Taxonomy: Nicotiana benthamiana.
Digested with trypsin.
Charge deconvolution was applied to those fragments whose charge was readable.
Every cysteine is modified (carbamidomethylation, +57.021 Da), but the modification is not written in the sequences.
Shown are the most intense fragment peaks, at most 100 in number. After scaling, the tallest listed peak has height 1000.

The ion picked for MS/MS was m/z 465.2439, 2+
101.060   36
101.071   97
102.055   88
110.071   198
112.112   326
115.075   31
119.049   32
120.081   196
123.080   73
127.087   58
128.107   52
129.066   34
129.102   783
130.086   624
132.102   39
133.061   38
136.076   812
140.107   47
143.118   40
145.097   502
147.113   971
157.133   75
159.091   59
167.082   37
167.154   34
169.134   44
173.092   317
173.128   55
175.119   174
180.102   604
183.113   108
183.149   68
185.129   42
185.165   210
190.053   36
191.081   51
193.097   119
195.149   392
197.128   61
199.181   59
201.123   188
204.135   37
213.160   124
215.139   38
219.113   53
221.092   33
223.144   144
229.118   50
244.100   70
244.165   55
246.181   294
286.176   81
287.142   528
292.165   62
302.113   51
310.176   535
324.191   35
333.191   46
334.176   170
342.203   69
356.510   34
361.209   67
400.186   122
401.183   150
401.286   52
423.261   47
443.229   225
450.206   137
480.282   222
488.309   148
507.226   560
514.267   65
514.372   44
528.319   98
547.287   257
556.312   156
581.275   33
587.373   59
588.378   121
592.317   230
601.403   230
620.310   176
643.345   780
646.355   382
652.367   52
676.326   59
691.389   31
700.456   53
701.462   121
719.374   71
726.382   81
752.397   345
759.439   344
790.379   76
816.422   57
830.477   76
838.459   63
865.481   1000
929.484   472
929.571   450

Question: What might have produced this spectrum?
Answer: [Delta:H(2)C(2)]-LM[Oxidation]YGIYK
Match probability: 90%

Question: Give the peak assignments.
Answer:
a1: 112.112
y1-18: 129.102
y1-17: 130.086
Y immonium: 136.076
b1: 140.107
y1: 147.113
b2-64: 223.144
b2: 287.142
y2-18: 292.165
y2: 310.176
internal YGI: 334.176
y3: 423.261
b4-64: 443.229
b3: 450.206
y4: 480.282
b4: 507.226
b5-64: 556.312
a5: 592.317
b5: 620.310
y5: 643.345
b6-64: 719.374
y6-64: 726.382
y6: 790.379
p: 929.484

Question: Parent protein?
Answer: Uncharacterized protein LOC104229847 isoform X1 (LOC104229847, A0A1U7WQK8, Nicotiana sylvestris), residues 333 to 339; the same sequence is also encoded elsewhere (other genes: 4).

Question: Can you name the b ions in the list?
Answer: b1, b2, b3, b4 and b5.

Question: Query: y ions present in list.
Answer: y1, y2, y3, y4, y5 and y6.